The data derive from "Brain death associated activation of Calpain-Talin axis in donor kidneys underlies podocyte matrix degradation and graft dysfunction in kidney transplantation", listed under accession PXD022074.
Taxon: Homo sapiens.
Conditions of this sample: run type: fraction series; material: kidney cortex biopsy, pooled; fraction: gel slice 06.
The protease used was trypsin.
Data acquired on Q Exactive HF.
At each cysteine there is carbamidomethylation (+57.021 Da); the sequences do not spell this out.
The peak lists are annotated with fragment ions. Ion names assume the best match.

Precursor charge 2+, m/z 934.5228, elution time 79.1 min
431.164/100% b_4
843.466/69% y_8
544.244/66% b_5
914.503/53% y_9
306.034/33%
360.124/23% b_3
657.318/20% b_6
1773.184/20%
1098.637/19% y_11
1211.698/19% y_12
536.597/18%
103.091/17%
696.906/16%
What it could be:
#1 [+26.0157]-M[+15.9949]ADAIILAIAGGQELLAR (40%)
Measured neutral mass: 1867.031 Da